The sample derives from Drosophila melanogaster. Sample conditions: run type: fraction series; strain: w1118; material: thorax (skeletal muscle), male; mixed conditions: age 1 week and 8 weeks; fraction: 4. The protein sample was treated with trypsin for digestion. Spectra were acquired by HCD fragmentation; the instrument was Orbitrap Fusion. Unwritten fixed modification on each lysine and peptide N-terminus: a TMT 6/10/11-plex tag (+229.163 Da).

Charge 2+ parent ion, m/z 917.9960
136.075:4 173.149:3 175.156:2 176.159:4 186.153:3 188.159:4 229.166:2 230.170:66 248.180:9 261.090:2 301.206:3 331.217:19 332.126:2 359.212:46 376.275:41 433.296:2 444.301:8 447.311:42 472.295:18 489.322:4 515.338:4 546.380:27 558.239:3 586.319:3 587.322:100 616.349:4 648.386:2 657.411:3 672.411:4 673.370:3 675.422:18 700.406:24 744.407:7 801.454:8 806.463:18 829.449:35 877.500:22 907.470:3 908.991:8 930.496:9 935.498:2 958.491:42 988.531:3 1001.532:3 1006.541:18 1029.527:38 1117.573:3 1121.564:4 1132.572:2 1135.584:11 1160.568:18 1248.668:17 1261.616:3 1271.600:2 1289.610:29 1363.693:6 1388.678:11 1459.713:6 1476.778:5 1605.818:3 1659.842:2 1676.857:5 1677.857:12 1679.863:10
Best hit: ELDLEEAMEVAK
Reliability: 0.99
Close rivals: none in contention
Modifications: only the fixed ones | Chemical formula: C74[13C]8H137N15[15N]2O27S | Share of listed intensity explained: 87% | Backbone bonds with an ion: 11 of 11 | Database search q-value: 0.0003 | Measured neutral mass: 1833.977 Da | Stretches of unproven order: none
Annotation:
376.275  y1
447.311  y2
546.380  y3
675.422  y4
806.463  y5
877.500  y6
1006.541  y7
1135.584  y8
1248.668  y9
1363.693  y10
1476.778  y11
359.212  b1
472.295  b2
587.322  b3
700.406  b4
829.449  b5
958.491  b6
1029.527  b7
1160.568  b8
1289.610  b9
1388.678  b10
1459.713  b11
657.411  y4-H2O
988.531  y7-H2O
1117.573  y8-H2O
1271.600  b9-H2O
331.217  a1
444.301  a2
672.411  a4
801.454  a5
930.496  a6
1001.532  a7
1132.572  a8
1261.616  a9
908.991  precursor-H2O(2+)
261.090  internal ME
332.126  internal EAM
230.170  tag ion